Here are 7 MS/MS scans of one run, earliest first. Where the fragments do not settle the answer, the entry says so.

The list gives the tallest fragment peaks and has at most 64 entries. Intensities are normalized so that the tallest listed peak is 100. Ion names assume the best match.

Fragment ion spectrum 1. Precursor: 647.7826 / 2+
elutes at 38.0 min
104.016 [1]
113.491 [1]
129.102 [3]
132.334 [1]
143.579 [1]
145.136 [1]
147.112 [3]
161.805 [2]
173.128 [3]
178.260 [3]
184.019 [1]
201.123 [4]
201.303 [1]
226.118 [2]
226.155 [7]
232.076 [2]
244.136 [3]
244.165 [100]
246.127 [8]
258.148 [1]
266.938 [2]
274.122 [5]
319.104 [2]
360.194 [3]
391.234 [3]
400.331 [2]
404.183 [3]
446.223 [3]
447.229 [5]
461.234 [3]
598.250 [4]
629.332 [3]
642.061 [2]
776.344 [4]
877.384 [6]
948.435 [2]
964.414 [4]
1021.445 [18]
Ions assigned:
m/z 129.10: y1-H2O
m/z 147.11: y1
m/z 246.13: a2
m/z 258.15: y2-H2O
m/z 274.12: b2
m/z 319.10: C[+71.0371]GS internal
m/z 461.23: y4
m/z 598.25: y11^2
m/z 776.34: y7
m/z 877.38: y8
m/z 964.41: y9
m/z 1021.45: y10
Proposed sequence: VC[+71.0371]GSTEGENAEK (90%)

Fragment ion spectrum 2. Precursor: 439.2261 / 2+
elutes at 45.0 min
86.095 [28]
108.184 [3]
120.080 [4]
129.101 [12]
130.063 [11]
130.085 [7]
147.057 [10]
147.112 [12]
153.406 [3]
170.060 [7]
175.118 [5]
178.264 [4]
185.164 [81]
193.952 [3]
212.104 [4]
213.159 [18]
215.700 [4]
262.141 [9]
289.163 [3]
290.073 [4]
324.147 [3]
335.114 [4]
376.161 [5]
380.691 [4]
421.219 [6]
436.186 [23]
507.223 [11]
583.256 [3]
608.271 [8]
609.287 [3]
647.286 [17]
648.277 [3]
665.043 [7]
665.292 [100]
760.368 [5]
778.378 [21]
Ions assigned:
m/z 86.10: immonium L/I
m/z 129.10: y1-H2O
m/z 130.09: y1-NH3
m/z 147.11: y1
m/z 185.16: a2
m/z 213.16: b2
m/z 262.14: y2
m/z 324.15: y6-H2O^2
m/z 380.69: y7-H2O^2
m/z 436.19: y3
m/z 507.22: y4
m/z 608.27: y5
m/z 647.29: y6-H2O
m/z 665.29: y6
m/z 760.37: y7-H2O
m/z 778.38: y7
Proposed sequence: VLGTAC[+71.0371]DK (90%)

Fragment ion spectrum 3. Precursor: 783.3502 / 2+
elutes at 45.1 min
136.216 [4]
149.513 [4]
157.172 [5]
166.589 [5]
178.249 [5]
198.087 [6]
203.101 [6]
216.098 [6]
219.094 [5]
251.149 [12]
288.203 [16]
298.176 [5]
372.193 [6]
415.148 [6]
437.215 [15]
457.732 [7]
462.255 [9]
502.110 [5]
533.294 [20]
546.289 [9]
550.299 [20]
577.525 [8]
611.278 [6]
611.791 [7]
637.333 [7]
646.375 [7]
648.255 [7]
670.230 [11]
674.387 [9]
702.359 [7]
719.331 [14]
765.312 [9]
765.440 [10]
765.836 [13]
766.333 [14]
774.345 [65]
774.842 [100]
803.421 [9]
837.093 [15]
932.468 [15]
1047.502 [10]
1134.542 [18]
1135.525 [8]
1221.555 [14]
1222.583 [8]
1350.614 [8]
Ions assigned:
m/z 198.09: b2-H2O
m/z 216.10: b2
m/z 288.20: y2
m/z 415.15: b4-NH3
m/z 457.73: y7-H2O^2
m/z 546.29: y4
m/z 611.28: y10^2
m/z 674.39: y5
m/z 719.33: y12^2
m/z 774.35: prec-H2O^2
m/z 774.84: prec-NH3^2
m/z 803.42: y6
m/z 932.47: y7
m/z 1047.50: y8
m/z 1134.54: y9
m/z 1221.56: y10
m/z 1350.61: y11
Proposed sequence: QSESSDEEKEELR (99%)
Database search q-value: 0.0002
Residues whose order the peaks leave open: L12-R13

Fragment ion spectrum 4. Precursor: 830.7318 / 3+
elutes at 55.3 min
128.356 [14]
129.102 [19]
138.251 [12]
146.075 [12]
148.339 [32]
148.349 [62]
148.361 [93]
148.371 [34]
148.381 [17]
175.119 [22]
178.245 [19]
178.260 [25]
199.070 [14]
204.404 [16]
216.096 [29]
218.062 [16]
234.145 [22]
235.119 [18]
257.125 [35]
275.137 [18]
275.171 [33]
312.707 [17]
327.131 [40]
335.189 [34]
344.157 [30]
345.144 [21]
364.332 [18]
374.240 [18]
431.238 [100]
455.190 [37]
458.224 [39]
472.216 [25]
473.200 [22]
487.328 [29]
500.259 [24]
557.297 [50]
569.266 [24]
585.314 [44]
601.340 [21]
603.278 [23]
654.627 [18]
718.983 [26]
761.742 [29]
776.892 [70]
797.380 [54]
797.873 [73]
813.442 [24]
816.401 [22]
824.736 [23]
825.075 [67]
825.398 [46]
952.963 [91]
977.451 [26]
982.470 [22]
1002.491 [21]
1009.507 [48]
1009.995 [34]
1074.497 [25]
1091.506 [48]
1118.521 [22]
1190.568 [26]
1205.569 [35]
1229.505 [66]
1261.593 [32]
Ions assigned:
m/z 129.10: y1-H2O
m/z 199.07: b2-H2O
m/z 234.15: y2
m/z 327.13: b3-H2O
m/z 335.19: y3
m/z 344.16: SQQ internal
m/z 345.14: b3
m/z 455.19: b4-H2O
m/z 473.20: b4
m/z 569.27: b5-NH3
m/z 603.28: y12^2
m/z 776.89: y15^2
m/z 824.74: prec-H2O^3
m/z 825.08: prec-NH3^3
m/z 952.96: y18^2
m/z 1009.51: y19^2
m/z 1118.52: y11
m/z 1205.57: y12
Proposed sequence: ESQQLSQHPHISHGSAC[+71.0371]ASVTSK (90%)

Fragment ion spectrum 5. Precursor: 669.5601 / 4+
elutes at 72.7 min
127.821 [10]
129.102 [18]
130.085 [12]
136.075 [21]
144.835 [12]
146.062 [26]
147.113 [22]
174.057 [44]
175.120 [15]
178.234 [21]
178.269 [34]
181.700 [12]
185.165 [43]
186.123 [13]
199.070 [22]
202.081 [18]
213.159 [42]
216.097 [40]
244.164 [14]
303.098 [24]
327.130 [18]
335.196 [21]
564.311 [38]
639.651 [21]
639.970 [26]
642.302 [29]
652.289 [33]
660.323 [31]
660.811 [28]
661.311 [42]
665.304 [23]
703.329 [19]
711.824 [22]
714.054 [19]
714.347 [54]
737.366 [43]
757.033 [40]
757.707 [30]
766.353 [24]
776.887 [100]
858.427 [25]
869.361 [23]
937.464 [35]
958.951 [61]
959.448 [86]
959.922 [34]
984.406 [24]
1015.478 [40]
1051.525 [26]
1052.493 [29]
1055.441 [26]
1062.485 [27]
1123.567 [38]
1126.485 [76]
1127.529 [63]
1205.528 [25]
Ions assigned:
m/z 129.10: y1-H2O
m/z 130.09: y1-NH3
m/z 136.08: immonium Y
m/z 146.06: a1
m/z 147.11: y1
m/z 174.06: b1
m/z 216.10: GSA internal
m/z 303.10: b2
m/z 335.20: y3
m/z 665.30: prec-NH3^4
m/z 776.89: y15^2
m/z 858.43: y16^2
m/z 958.95: y18^2
m/z 959.45: y18^2 isotope
m/z 1015.48: y19^2
Proposed sequence: [+42.0106]-MESQQLSNYPHISHGSAC[+71.0371]ASVTSK (90%)

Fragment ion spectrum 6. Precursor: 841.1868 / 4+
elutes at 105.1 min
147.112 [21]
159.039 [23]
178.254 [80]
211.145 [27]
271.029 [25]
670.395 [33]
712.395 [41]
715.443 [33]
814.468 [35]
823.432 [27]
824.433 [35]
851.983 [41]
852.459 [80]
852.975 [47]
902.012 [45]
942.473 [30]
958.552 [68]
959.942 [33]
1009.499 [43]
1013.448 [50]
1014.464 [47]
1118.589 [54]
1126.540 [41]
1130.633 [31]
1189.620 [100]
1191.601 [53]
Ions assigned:
m/z 147.11: y1
m/z 959.94: b19^2
m/z 1013.45: b10
m/z 1118.59: y21^2
m/z 1126.54: b11
Proposed sequence: RVGNVGEDDAIPEVSHAGDVSTTLQVVNELLK (60%)

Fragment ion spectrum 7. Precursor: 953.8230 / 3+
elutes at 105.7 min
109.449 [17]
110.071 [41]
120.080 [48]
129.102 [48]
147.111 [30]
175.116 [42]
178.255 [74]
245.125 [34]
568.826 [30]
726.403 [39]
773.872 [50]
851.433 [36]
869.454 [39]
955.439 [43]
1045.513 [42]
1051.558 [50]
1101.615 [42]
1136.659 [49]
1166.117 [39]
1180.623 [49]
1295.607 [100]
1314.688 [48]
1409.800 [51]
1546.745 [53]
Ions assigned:
m/z 110.07: immonium H
m/z 120.08: immonium F
m/z 175.12: y1
m/z 869.45: b9
m/z 1045.51: y18^2
m/z 1051.56: y9
m/z 1166.12: y21^2
m/z 1295.61: y11
m/z 1314.69: b13
Proposed sequence: KAAEEAGIVANFIHLDESATEFEVLR (60%)

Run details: Sample conditions: organism: Saccharomyces cerevisiae. Proteolysis was carried out with trypsin. Fragmentation type: HCD.